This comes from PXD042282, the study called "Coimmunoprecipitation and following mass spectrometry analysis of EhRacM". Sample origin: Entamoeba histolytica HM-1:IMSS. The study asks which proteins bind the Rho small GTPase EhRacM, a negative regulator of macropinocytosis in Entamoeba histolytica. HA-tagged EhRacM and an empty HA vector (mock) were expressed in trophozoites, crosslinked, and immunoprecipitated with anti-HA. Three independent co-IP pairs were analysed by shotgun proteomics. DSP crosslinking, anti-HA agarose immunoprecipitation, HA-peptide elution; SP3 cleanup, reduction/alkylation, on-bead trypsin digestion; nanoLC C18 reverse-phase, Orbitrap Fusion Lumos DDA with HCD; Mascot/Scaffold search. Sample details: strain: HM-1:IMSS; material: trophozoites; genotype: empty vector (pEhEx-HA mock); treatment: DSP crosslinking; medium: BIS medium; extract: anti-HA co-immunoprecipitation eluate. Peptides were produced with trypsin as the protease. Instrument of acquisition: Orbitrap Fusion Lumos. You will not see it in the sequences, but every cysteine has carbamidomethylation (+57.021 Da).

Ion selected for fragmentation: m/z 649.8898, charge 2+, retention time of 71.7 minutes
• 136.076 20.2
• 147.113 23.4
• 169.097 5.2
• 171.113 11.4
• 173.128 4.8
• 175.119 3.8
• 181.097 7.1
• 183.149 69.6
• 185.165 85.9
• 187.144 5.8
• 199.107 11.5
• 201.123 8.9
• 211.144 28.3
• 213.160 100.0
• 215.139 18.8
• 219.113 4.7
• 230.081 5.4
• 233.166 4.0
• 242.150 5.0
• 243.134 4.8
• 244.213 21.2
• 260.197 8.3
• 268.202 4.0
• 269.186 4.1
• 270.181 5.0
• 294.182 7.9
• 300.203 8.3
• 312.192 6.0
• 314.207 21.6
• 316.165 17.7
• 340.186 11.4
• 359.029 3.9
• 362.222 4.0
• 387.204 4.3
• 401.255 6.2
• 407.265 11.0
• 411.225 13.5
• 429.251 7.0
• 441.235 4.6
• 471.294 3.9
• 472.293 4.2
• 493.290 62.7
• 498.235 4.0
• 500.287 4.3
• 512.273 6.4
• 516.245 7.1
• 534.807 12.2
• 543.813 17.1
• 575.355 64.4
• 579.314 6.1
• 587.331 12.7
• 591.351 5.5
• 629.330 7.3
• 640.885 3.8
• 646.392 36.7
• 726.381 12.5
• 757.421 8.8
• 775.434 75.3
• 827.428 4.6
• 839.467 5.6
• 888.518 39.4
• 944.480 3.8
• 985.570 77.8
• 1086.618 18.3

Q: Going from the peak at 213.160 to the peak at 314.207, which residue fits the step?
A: Measured gap 101.047 versus residue mass 101.048: a match to threonine (T).

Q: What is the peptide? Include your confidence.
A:
#1 VLTPIEAPAFIK (prob. 99%)

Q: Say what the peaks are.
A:
147.11	y1
169.10	internal AP
171.11	internal TP-CO
181.10	internal TP-H2O
183.15	internal PI-CO
185.17	a2
187.14	internal LT-CO
199.11	internal TP
211.14	internal PI
213.16	b2
215.14	internal LT
219.11	internal AF
243.13	internal IE
260.20	y2
294.18	internal LTP-H2O
312.19	internal LTP
314.21	b3
316.17	internal PAF
340.19	internal PIE
387.20	internal APAF
407.27	y3
411.23	internal PIEA
429.25	internal PAFI
441.24	internal TPIE
493.29	y9^2+
534.81	y10-H2O^2+
543.81	y10^2+
575.36	y5
579.31	internal PIEAPA
591.35	y11-H2O^2+
640.89	parent-H2O^2+
646.39	y6
757.42	y7-H2O
775.43	y7
888.52	y8
985.57	y9
1086.62	y10

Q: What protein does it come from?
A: Peptidase, putative (EHI_175020, C4LZM7), residues 359 to 370.

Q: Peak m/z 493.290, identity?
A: Ion: y9^2+. m/z: 493.290. Corresponds to the last 9 residues (PIEAPAFIK), charge 2+.

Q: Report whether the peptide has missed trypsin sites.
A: Count: 0.